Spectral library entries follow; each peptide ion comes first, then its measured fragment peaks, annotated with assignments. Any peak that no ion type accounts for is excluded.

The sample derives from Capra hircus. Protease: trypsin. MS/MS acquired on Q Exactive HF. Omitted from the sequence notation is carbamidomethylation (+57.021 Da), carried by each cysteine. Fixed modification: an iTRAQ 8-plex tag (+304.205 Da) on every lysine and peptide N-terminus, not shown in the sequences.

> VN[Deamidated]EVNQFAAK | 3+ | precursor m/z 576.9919
101.0710; 32 imm. Q
102.0549; 37 imm. E
404.2787; 13 b1
451.3140; 100 y1
519.3041; 16 b2
522.3513; 11 y2
593.3830; 10 y3
620.3491; 6 a3
648.3447; 26 b3
747.4125; 9 b4
P(correct): 0.99

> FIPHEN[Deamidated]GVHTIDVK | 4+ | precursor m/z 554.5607
102.0554; 4 imm. E
110.0712; 100 imm. H
157.0975; 4 internal-GV
207.1243; 7 internal-PH-CO
235.1190; 17 internal-PH
239.1143; 5 internal-HT
267.1092; 4 internal-HE
305.2090; 16 tag ion
364.1618; 3 internal-PHE
400.2408; 8 b4^2
424.2838; 12 a1
451.3191; 21 y1
452.2766; 62 b1
464.7617; 10 b5^2
479.1883; 3 internal-PHEN[Deamidated]
522.2772; 4 b6^2
536.2097; 3 internal-PHEN[Deamidated]G
537.3695; 8 a2
550.3809; 13 y2
550.7855; 27 b7^2
565.3610; 40 b2
600.3190; 13 b8^2
662.4103; 3 b3
665.4102; 13 y3
778.4985; 4 y4
P(correct): 0.98